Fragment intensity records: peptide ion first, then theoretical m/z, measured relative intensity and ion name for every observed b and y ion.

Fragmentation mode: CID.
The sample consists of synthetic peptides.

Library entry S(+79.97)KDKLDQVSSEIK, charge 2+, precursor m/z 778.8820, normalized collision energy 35
mz:260.197 | relInt:27 | label:y2
mz:296.101 | relInt:8 | label:b2
mz:331.690 | relInt:2 | label:y6^2
mz:389.239 | relInt:13 | label:y3
mz:411.128 | relInt:7 | label:b3
mz:448.200 | relInt:3 | label:b7^2
mz:476.271 | relInt:21 | label:y4
mz:509.774 | relInt:4 | label:y9^2
mz:539.223 | relInt:10 | label:b4
mz:541.250 | relInt:4 | label:b9^2
mz:563.304 | relInt:49 | label:y5
mz:573.822 | relInt:28 | label:y10^2
mz:584.766 | relInt:3 | label:b10^2
mz:631.335 | relInt:42 | label:y11^2
mz:649.287 | relInt:16 | label:b11^2
mz:652.307 | relInt:13 | label:b5
mz:662.372 | relInt:28 | label:y6
mz:695.383 | relInt:54 | label:y12^2
mz:705.829 | relInt:16 | label:b12^2
mz:767.333 | relInt:29 | label:b6
mz:790.430 | relInt:53 | label:y7
mz:895.392 | relInt:5 | label:b7
mz:905.457 | relInt:59 | label:y8
mz:994.461 | relInt:18 | label:b8
mz:1018.542 | relInt:44 | label:y9
mz:1081.493 | relInt:2 | label:b9
mz:1146.636 | relInt:100 | label:y10
mz:1168.525 | relInt:3 | label:b10
mz:1261.663 | relInt:82 | label:y11
mz:1297.567 | relInt:18 | label:b11
mz:1410.651 | relInt:8 | label:b12

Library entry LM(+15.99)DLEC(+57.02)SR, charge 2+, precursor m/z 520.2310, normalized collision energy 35
mz:175.119 | relInt:5 | label:y1
mz:261.127 | relInt:12 | label:b2
mz:262.151 | relInt:7 | label:y2
mz:276.116 | relInt:3 | label:y4^2
mz:332.658 | relInt:2 | label:y5^2
mz:376.154 | relInt:18 | label:b3
mz:390.171 | relInt:3 | label:y6^2
mz:422.182 | relInt:22 | label:y3
mz:463.689 | relInt:30 | label:y7^2
mz:489.238 | relInt:29 | label:b4
mz:551.224 | relInt:28 | label:y4
mz:618.280 | relInt:10 | label:b5
mz:664.308 | relInt:18 | label:y5
mz:778.311 | relInt:14 | label:b6
mz:779.335 | relInt:100 | label:y6
mz:865.343 | relInt:2 | label:b7
mz:926.371 | relInt:5 | label:y7

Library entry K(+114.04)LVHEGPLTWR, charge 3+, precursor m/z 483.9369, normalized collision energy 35
mz:175.119 | relInt:4 | label:y1
mz:231.627 | relInt:4 | label:y3^2
mz:288.169 | relInt:2 | label:y4^2
mz:296.682 | relInt:20 | label:b4^2
mz:336.695 | relInt:51 | label:y5^2
mz:356.229 | relInt:17 | label:b2
mz:361.198 | relInt:70 | label:y2
mz:365.206 | relInt:10 | label:y6^2
mz:389.714 | relInt:52 | label:b6^2
mz:429.727 | relInt:15 | label:y7^2
mz:438.240 | relInt:20 | label:b7^2
mz:455.298 | relInt:18 | label:b3
mz:462.246 | relInt:78 | label:y3
mz:494.782 | relInt:17 | label:b8^2
mz:498.257 | relInt:35 | label:y8^2
mz:545.306 | relInt:12 | label:b9^2
mz:547.791 | relInt:100 | label:y9^2
mz:575.330 | relInt:25 | label:y4
mz:592.357 | relInt:36 | label:b4
mz:604.333 | relInt:19 | label:y10^2
mz:638.346 | relInt:2 | label:b10^2
mz:672.383 | relInt:43 | label:y5
mz:721.399 | relInt:14 | label:b5
mz:729.404 | relInt:34 | label:y6
mz:778.421 | relInt:24 | label:b6
mz:858.447 | relInt:18 | label:y7

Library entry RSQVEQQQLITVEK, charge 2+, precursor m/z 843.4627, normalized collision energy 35
mz:276.155 | relInt:12 | label:y2
mz:372.199 | relInt:2 | label:b3
mz:375.224 | relInt:9 | label:y3
mz:415.753 | relInt:5 | label:y7^2
mz:428.717 | relInt:9 | label:b7^2
mz:471.267 | relInt:12 | label:b4
mz:476.271 | relInt:44 | label:y4
mz:479.782 | relInt:7 | label:y8^2
mz:492.746 | relInt:19 | label:b8^2
mz:549.289 | relInt:37 | label:b9^2
mz:589.356 | relInt:26 | label:y5
mz:600.310 | relInt:44 | label:b5
mz:605.831 | relInt:9 | label:b10^2
mz:656.354 | relInt:23 | label:b11^2
mz:657.867 | relInt:5 | label:y11^2
mz:702.440 | relInt:19 | label:y6
mz:705.889 | relInt:12 | label:b12^2
mz:721.896 | relInt:7 | label:y12^2
mz:728.369 | relInt:16 | label:b6
mz:765.412 | relInt:7 | label:y13^2
mz:770.410 | relInt:12 | label:b13^2
mz:830.498 | relInt:7 | label:y7
mz:856.427 | relInt:21 | label:b7
mz:958.557 | relInt:5 | label:y8
mz:984.486 | relInt:28 | label:b8
mz:1086.615 | relInt:16 | label:y9
mz:1097.570 | relInt:60 | label:b9
mz:1210.654 | relInt:100 | label:b10
mz:1311.702 | relInt:19 | label:b11
mz:1410.770 | relInt:49 | label:b12
mz:1539.812 | relInt:19 | label:b13

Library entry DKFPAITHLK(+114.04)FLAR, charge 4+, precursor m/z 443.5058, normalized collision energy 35
mz:175.119 | relInt:2 | label:y1
mz:244.129 | relInt:9 | label:b2
mz:246.156 | relInt:13 | label:y2
mz:253.658 | relInt:2 | label:y4^2
mz:280.147 | relInt:8 | label:b5^2
mz:336.689 | relInt:3 | label:b6^2
mz:341.859 | relInt:1 | label:b9^3
mz:359.240 | relInt:12 | label:y3
mz:367.217 | relInt:5 | label:y8^3
mz:374.727 | relInt:3 | label:y5^2
mz:387.213 | relInt:3 | label:b7^2
mz:391.198 | relInt:10 | label:b3
mz:404.912 | relInt:23 | label:y9^3
mz:422.572 | relInt:30 | label:b10^3
mz:428.591 | relInt:4 | label:y10^3
mz:431.269 | relInt:5 | label:y6^2
mz:455.743 | relInt:2 | label:b8^2
mz:460.942 | relInt:5 | label:y11^3
mz:471.594 | relInt:13 | label:b11^3
mz:488.250 | relInt:12 | label:b4
mz:499.798 | relInt:15 | label:y7^2
mz:506.309 | relInt:15 | label:y4
mz:509.289 | relInt:8 | label:b12^3
mz:509.965 | relInt:16 | label:y12^3
mz:512.285 | relInt:6 | label:b9^2
mz:532.968 | relInt:3 | label:b13^3
mz:550.322 | relInt:100 | label:y8^2
mz:552.663 | relInt:3 | label:y13^3
mz:559.287 | relInt:34 | label:b5
mz:606.864 | relInt:58 | label:y9^2
mz:633.354 | relInt:8 | label:b10^2
mz:642.383 | relInt:8 | label:y10^2
mz:672.372 | relInt:2 | label:b6
mz:861.531 | relInt:1 | label:y6

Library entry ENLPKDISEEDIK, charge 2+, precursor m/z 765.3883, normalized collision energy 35
mz:260.197 | relInt:42 | label:y2
mz:357.177 | relInt:3 | label:b3
mz:375.224 | relInt:15 | label:y3
mz:405.721 | relInt:1 | label:b7^2
mz:454.230 | relInt:2 | label:b4
mz:504.266 | relInt:28 | label:y4
mz:513.759 | relInt:2 | label:b9^2
mz:538.777 | relInt:2 | label:y9^2
mz:578.280 | relInt:2 | label:b10^2
mz:582.325 | relInt:6 | label:b5
mz:587.304 | relInt:5 | label:y10^2
mz:633.309 | relInt:24 | label:y5
mz:635.794 | relInt:33 | label:b11^2
mz:643.846 | relInt:4 | label:y11^2
mz:692.336 | relInt:5 | label:b12^2
mz:697.352 | relInt:6 | label:b6
mz:700.867 | relInt:37 | label:y12^2
mz:720.341 | relInt:100 | label:y6
mz:810.436 | relInt:11 | label:b7
mz:833.425 | relInt:46 | label:y7
mz:897.468 | relInt:5 | label:b8
mz:948.452 | relInt:91 | label:y8
mz:1026.510 | relInt:5 | label:b9
mz:1155.553 | relInt:7 | label:b10
mz:1173.600 | relInt:3 | label:y10
mz:1270.580 | relInt:26 | label:b11
mz:1383.664 | relInt:10 | label:b12

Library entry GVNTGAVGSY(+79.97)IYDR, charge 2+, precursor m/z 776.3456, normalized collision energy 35
mz:290.146 | relInt:4 | label:y2
mz:372.188 | relInt:3 | label:b4
mz:429.209 | relInt:2 | label:b5
mz:453.209 | relInt:9 | label:y3
mz:500.246 | relInt:7 | label:b6
mz:562.245 | relInt:5 | label:y9^2
mz:566.293 | relInt:8 | label:y4
mz:590.755 | relInt:2 | label:y10^2
mz:599.315 | relInt:18 | label:b7
mz:641.279 | relInt:5 | label:y11^2
mz:656.336 | relInt:5 | label:b8
mz:698.301 | relInt:12 | label:y12^2
mz:743.368 | relInt:11 | label:b9
mz:747.835 | relInt:11 | label:y13^2
mz:809.323 | relInt:11 | label:y5
mz:896.355 | relInt:14 | label:y6
mz:953.376 | relInt:100 | label:y7
mz:986.398 | relInt:4 | label:b10
mz:1052.445 | relInt:38 | label:y8
mz:1099.482 | relInt:5 | label:b11
mz:1123.482 | relInt:10 | label:y9
mz:1180.503 | relInt:13 | label:y10
mz:1262.545 | relInt:5 | label:b12
mz:1281.551 | relInt:5 | label:y11
mz:1377.572 | relInt:4 | label:b13

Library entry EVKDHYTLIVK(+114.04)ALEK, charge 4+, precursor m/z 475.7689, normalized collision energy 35
mz:147.113 | relInt:4 | label:y1
mz:258.126 | relInt:7 | label:b6^3
mz:276.155 | relInt:11 | label:y2
mz:305.153 | relInt:1 | label:b5^2
mz:343.222 | relInt:1 | label:y8^3
mz:351.711 | relInt:14 | label:y5^2
mz:386.685 | relInt:1 | label:b6^2
mz:389.239 | relInt:13 | label:y3
mz:401.245 | relInt:12 | label:y6^2
mz:431.259 | relInt:5 | label:y10^3
mz:437.209 | relInt:2 | label:b7^2
mz:457.787 | relInt:100 | label:y7^2
mz:460.277 | relInt:34 | label:y4
mz:493.751 | relInt:3 | label:b8^2
mz:504.612 | relInt:3 | label:b12^3
mz:514.329 | relInt:2 | label:y8^2
mz:515.287 | relInt:3 | label:y12^3
mz:542.307 | relInt:9 | label:b13^3
mz:550.293 | relInt:9 | label:b9^2
mz:557.986 | relInt:3 | label:y13^3
mz:564.853 | relInt:6 | label:y9^2
mz:585.321 | relInt:14 | label:b14^3
mz:591.009 | relInt:56 | label:y14^3
mz:599.827 | relInt:18 | label:b10^2
mz:609.299 | relInt:9 | label:b5
mz:646.385 | relInt:4 | label:y10^2
mz:702.414 | relInt:11 | label:y5
mz:801.483 | relInt:3 | label:y6

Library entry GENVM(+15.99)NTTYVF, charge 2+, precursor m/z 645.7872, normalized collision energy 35
mz:265.155 | relInt:32 | label:y2
mz:301.114 | relInt:5 | label:b3
mz:400.183 | relInt:19 | label:b4
mz:428.218 | relInt:11 | label:y3
mz:529.266 | relInt:19 | label:y4
mz:547.218 | relInt:35 | label:b5
mz:630.313 | relInt:43 | label:y5
mz:661.261 | relInt:11 | label:b6
mz:744.356 | relInt:30 | label:y6
mz:762.309 | relInt:14 | label:b7
mz:863.356 | relInt:24 | label:b8
mz:891.392 | relInt:27 | label:y7
mz:990.460 | relInt:3 | label:y8
mz:1026.420 | relInt:100 | label:b9
mz:1125.488 | relInt:65 | label:b10

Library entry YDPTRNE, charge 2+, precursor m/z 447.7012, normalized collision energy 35
mz:262.103 | relInt:3 | label:y2
mz:279.098 | relInt:51 | label:b2
mz:308.656 | relInt:100 | label:y5^2
mz:366.170 | relInt:2 | label:y6^2
mz:418.204 | relInt:2 | label:y3
mz:519.252 | relInt:3 | label:y4
mz:616.305 | relInt:87 | label:y5
mz:633.299 | relInt:2 | label:b5
mz:731.332 | relInt:2 | label:y6
mz:747.342 | relInt:1 | label:b6

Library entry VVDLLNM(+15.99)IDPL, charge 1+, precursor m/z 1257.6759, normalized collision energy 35
mz:540.339 | relInt:3 | label:b5
mz:604.301 | relInt:1 | label:y5
mz:654.382 | relInt:3 | label:b6
mz:718.344 | relInt:7 | label:y6
mz:801.417 | relInt:16 | label:b7
mz:831.428 | relInt:9 | label:y7
mz:914.502 | relInt:33 | label:b8
mz:944.512 | relInt:3 | label:y8
mz:1029.529 | relInt:100 | label:b9
mz:1059.539 | relInt:3 | label:y9
mz:1126.581 | relInt:12 | label:b10